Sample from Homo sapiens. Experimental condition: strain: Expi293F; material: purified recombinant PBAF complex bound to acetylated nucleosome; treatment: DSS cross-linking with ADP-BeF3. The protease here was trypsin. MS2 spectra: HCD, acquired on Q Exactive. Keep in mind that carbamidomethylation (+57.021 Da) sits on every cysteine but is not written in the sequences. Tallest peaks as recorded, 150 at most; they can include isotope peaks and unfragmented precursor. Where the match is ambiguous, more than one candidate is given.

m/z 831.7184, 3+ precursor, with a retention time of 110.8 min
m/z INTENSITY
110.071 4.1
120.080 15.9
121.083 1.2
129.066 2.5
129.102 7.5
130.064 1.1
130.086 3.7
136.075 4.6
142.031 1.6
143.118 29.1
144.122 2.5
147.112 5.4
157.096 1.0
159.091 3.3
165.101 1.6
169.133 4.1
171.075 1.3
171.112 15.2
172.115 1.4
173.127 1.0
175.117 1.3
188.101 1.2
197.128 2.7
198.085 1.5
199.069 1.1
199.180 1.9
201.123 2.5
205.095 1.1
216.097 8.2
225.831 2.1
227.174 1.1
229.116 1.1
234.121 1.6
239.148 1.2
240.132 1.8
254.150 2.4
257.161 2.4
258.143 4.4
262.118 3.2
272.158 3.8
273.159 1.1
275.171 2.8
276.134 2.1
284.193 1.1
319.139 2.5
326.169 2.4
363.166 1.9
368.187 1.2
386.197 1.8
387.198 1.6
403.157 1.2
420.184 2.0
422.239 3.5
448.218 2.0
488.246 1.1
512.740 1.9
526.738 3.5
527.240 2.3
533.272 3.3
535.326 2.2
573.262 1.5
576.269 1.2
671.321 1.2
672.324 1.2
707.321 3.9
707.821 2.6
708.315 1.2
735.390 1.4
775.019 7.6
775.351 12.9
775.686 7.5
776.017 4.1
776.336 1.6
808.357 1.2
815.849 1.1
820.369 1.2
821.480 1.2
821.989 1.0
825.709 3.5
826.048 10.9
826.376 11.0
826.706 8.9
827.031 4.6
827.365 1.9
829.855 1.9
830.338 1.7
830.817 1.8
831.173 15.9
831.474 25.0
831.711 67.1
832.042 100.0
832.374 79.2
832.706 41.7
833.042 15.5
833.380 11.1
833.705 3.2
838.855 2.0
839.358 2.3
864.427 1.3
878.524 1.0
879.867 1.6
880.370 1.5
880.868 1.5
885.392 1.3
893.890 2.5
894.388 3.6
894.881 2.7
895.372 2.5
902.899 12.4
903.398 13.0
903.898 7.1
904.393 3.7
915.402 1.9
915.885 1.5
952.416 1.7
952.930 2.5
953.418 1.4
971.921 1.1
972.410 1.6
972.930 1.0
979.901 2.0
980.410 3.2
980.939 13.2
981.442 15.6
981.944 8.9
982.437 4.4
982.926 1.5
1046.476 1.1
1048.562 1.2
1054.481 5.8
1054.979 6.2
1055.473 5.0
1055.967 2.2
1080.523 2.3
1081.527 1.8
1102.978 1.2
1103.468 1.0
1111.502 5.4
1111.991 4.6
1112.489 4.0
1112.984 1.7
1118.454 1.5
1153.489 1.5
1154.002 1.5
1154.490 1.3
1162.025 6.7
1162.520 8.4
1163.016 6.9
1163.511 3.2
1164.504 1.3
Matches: {"AVTNFGVPVEVFDSEEAEIFQK with a calcium ion in place of two protons (+37.947 Da) (unlocalised)": "90%"}
Identified fragments: 147.112 y1, 275.171 y2, 422.239 y3, 535.326 y4, 735.390 y6, 1080.523 y9, 902.899 y15^2, 980.939 y17^2, 1054.481 y18^2, 1111.502 y19^2, 1162.025 y20^2, 775.019 y20^3, 171.112 b2, 272.158 b3, 386.197 b4, 533.272 b5, 129.102 y1-H2O, 130.086 y1-NH3, 257.161 y2-H2O, 258.143 y2-NH3, 488.246 y8-H2O^2, 893.890 y15-H2O^2, 894.388 y15-NH3^2, 1102.978 y19-NH3^2, 254.150 b3-H2O, 368.187 b4-H2O, 573.262 b6-NH3, 672.324 b7-NH3, 143.118 a2, 825.709 parent-H2O^3, 826.048 parent-NH3^3, 157.096 internal-GV, 169.133 internal-VP-CO, 173.127 internal-VT-CO, 188.101 internal-TN-CO, 197.128 internal-VP, 198.085 internal-TN-H2O, 201.123 internal-VT, 205.095 internal-FG, 216.097 internal-TN, 262.118 internal-NF, 276.134 internal-FQ, 319.139 internal-NFG, 363.166 internal-TNF, 420.184 internal-TNFG, 120.080 immonium F, 121.083 immonium F 13C, 144.122 a2 13C, 172.115 b2 13C, 273.159 b3 13C, 775.351 y20^3 13C, 775.686 y20^3 13C2, 776.017 y20^3 13C3, 826.376 parent-NH3^3 13C, 826.706 parent-NH3^3 13C2, 903.398 y15^2 13C, 903.898 y15^2 13C2, 904.393 y15^2 13C3, 981.442 y17^2 13C, 981.944 y17^2 13C2, 1054.979 y18^2 13C, 1055.473 y18^2 13C2, 1055.967 y18^2 13C3, 1081.527 y9 13C, 1162.520 y20^2 13C, 1163.016 y20^2 13C2, 1163.511 y20^2 13C3